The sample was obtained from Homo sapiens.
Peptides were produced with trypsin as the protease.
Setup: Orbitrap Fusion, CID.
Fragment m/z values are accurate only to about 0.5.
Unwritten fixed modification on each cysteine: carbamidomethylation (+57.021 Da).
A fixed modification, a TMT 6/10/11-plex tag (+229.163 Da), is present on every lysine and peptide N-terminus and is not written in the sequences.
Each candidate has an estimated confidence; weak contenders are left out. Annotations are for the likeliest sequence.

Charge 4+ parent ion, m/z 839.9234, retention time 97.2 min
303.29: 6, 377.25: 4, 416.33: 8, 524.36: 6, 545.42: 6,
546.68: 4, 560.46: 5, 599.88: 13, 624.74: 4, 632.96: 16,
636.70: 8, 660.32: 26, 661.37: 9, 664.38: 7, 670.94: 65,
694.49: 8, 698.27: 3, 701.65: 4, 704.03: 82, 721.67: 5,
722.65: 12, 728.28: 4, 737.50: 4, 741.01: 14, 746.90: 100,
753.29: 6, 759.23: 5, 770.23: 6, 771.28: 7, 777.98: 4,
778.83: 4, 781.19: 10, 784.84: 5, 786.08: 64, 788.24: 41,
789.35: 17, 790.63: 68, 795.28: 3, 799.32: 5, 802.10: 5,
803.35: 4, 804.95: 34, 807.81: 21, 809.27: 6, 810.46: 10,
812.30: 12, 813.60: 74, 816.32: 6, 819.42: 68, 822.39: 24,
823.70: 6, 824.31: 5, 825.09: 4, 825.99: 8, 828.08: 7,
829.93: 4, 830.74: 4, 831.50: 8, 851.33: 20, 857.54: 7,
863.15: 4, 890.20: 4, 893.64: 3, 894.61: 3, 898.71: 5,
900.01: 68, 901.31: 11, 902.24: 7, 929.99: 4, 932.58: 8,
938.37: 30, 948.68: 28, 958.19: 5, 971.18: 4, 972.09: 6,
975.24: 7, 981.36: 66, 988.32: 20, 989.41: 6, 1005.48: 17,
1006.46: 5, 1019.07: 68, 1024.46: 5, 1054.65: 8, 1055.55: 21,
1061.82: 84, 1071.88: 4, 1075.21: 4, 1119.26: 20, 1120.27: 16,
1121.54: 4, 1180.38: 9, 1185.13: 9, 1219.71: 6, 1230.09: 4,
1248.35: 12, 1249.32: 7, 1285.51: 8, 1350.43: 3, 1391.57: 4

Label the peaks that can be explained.
- y5, 660.32
- y6 +Q, 788.24
- y7 +L, 901.31
- y8 +S, 988.32
- y10 +EM, 1248.35
- y13 2+ +VNV, 781.19
- b10 2+, 786.08
- b13 2+ +PEV, 948.68
- b13 3+, 632.96
- b14 3+ +N, 670.94
- b15 3+ +V, 704.03
- b16 3+ +E, 746.90
- b17 2+ +M, 1185.13
- b17 3+, 790.63
- b18 3+ +S, 819.42
- b20 3+ +LQ, 900.01
- b21 3+ +D, 938.37
- b22 3+ +E, 981.36
- b23 3+ +I, 1019.07
- b24 3+ +Q, 1061.82
- y6-H2O, 770.23
- b14 2+ or y24 3+, 1005.48
- y9 or b16 2+, 1119.26
- y5 iso1, 661.37
- y6 iso1, 789.35
- y7 iso1, 902.24
- y8 iso1, 989.41
- y10 iso1, 1249.32

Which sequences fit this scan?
{"LHSSKGEEEDPEVNVEMSLQDEIQR": "99%"}

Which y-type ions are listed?
y5, y6, y7, y8, y10 and y13.

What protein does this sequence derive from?
WD repeat-containing protein 3 (WDR3, Q9UNX4), residues 331 to 355.